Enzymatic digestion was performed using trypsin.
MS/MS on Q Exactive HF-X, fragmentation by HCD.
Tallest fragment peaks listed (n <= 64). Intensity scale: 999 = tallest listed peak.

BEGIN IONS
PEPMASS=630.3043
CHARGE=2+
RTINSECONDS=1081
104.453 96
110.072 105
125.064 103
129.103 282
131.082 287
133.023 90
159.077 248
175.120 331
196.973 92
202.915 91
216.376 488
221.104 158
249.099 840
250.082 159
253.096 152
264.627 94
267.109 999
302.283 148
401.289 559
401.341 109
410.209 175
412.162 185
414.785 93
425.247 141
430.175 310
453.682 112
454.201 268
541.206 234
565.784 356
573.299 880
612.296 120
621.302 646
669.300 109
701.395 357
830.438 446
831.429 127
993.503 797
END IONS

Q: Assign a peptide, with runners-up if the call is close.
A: {"EHYEKPTAER": "99%"}

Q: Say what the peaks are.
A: Imm-H = 110.072, y1 = 175.120, b2-H2O = 249.099, b2 = 267.109, b3-H2O = 412.162, b3 = 430.175, b4-H2O = 541.206, y9^2+ = 565.784, y5 = 573.299, p-H2O^2+ = 621.302, b5-H2O = 669.300, y6 = 701.395, y7 = 830.438, y8 = 993.503

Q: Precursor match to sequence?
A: Since the calculated m/z is 630.3044, the error works out to -0.1 ppm.

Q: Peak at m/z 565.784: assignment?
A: Identity of m/z 565.784: y9^2+ - the last 9 residues (HYEKPTAER), charge 2+.

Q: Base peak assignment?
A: For m/z 267.109, the assignment is b2: the first 2 residues (EH), charge 1+.

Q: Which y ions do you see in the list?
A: y1, y5, y6, y7, y8 and y9.